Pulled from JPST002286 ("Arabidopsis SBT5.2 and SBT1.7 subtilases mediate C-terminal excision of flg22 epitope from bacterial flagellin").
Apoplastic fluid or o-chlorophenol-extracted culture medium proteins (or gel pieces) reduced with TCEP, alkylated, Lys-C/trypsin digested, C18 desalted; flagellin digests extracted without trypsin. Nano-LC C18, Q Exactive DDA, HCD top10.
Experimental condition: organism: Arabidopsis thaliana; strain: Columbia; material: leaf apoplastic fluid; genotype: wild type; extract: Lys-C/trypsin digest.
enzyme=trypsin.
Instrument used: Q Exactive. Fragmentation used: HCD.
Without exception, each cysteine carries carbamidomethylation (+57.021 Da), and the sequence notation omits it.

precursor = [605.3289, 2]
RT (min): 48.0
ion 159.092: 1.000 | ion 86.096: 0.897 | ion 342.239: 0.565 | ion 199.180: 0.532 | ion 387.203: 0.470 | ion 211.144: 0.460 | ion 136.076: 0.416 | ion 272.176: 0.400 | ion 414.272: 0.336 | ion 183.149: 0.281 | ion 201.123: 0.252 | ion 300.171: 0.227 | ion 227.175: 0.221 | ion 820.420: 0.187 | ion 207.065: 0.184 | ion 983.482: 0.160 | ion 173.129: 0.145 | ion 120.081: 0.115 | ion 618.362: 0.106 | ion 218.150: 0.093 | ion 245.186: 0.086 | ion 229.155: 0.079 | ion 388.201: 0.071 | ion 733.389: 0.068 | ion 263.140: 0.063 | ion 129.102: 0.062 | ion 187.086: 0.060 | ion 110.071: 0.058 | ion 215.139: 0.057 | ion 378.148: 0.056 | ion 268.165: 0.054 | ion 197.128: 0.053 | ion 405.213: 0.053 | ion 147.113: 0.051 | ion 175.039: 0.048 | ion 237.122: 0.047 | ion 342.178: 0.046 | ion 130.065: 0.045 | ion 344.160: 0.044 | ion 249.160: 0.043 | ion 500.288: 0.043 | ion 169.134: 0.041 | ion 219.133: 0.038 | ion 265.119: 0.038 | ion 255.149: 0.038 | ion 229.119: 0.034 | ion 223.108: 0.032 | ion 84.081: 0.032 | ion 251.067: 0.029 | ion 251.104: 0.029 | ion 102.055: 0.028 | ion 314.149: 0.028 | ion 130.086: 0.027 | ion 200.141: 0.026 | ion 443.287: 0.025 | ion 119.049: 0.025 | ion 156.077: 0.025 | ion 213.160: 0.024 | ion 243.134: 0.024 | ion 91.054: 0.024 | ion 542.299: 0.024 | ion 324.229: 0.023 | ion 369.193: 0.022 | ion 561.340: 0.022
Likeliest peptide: LLYSDGFPVAK - 99%
Mods: none
Formula: C58H88N12O16
Monoisotopic mass: 1208.6441 Da
Mass error: -0.7 ppm
Explained intensity: 41%
Bonds covered: 8 of 10
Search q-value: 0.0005
Residues the ladder does not order: P8-V9
Peaks accounted for:
86.096	immonium L/I
199.180	a2+
136.076	immonium Y
414.272	y4+
201.123	y2-NH3+
227.175	b2+
820.420	y8+
983.482	y9+
120.081	immonium F
618.362	y6+
218.150	y2+
733.389	y7+
129.102	y1-H2O+
268.165	internal PVA
147.113	y1+
84.081	immonium K-NH3
130.086	y1-NH3+
200.141	y2-H2O+
561.340	y5+